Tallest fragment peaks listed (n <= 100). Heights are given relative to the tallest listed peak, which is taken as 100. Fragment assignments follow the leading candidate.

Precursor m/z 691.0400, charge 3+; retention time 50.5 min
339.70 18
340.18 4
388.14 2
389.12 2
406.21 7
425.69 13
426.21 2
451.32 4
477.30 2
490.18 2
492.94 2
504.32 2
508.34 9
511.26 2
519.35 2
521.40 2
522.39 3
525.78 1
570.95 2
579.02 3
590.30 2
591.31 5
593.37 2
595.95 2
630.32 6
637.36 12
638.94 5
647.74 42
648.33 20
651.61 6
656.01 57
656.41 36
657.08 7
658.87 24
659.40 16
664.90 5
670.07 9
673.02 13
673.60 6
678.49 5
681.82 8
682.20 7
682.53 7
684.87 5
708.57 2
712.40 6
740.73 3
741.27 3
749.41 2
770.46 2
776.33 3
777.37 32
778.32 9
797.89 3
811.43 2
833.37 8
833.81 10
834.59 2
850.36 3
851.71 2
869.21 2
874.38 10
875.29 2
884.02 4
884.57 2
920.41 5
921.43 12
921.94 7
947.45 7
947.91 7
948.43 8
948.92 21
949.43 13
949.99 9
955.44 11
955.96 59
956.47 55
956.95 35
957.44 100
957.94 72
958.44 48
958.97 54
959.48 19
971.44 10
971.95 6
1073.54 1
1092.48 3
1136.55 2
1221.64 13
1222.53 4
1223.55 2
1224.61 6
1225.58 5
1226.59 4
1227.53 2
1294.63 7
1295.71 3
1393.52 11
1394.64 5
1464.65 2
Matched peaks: y3 = 678.49, y3^2+ = 339.70, y5 = 850.36, y5^2+ = 425.69, y9 = 1294.63, y9^2+ = 647.74, y10^2+ = 712.40, y12^2+ = 797.89, y13^2+ = 833.81, b1 = 406.21, b2 = 477.30, b3 = 591.31, b4 = 648.33, b5 = 777.37, b6 = 874.38, b8 = 1092.48, b9 = 1221.64, b11 = 1393.52, b12 = 1464.65, b13^2+ = 948.92, b4-H2O = 630.32, b5 iso1 = 778.32, b6 iso1 = 875.29, b9 iso1 = 1222.53, y9 iso1 = 1295.71, b11 iso1 = 1394.64
Candidates:
  (tmtpro)-TANGEPFAEGDAK(tmtpro)R | 99%
PTMs: a TMTpro tag on the N-terminus and a TMTpro tag on K13 | Chemical formula: C77[13C]14H145N21[15N]4O29 | Calculated monoisotopic mass: 2070.0991 Da | Matched intensity: 23% | Backbone bonds with an ion: 11 of 13 | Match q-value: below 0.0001 | Protein: DNA topoisomerase (ATP-hydrolyzing) (KY5_5972c, A0A291QGQ2) | Protein's organism: Streptomyces formicae | Residues whose order the peaks leave open: F7-A8, G10-D11

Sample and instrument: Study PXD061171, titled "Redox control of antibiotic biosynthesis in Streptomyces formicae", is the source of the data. The material is from Streptomyces formicae. Cleaved with trypsin. Peptides were fragmented with CID and the spectra were recorded on Orbitrap Eclipse. Fragment tolerance: 0.5 m/z.